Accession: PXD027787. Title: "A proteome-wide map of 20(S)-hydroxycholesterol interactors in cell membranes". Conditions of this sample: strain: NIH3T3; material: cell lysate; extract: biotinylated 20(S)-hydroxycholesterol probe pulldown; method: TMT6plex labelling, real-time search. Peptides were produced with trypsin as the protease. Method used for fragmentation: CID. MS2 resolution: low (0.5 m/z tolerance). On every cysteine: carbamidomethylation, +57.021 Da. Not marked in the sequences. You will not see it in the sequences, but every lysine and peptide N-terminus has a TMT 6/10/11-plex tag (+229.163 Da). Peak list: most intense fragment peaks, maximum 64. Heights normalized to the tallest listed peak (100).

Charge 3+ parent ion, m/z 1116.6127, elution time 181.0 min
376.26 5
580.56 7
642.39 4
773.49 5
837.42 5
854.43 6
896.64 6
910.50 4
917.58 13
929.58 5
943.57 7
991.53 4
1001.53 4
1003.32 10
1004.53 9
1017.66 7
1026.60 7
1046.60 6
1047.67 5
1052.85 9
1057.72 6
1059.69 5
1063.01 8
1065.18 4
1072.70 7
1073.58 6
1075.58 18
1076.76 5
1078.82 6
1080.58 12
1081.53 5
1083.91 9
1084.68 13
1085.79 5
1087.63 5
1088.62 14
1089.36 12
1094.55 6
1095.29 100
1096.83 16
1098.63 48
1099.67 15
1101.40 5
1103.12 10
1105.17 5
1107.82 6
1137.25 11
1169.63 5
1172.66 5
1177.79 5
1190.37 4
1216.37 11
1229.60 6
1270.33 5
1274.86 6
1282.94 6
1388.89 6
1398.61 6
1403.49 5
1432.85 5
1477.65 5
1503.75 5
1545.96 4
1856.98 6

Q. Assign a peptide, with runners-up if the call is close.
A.
1) LSLVCDSAPGPITM(+15.99)DLTGDLEALKK | 90%

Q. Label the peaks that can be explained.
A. y1 (376.26), y6^2 (580.56), b4 (642.39), y10^2 (773.49), y4 or b6 (917.58), y5 (1046.60), y5 isotope (1047.67), b8 (1075.58), b8 isotope (1076.76), y16^2 (1088.62), b19^2 (1095.29), y17^2 (1137.25), y19^2 or b21^2 (1216.37), b10 (1229.60), y7 (1274.86), y22^2 (1403.49), y9 (1432.85), y10 (1545.96)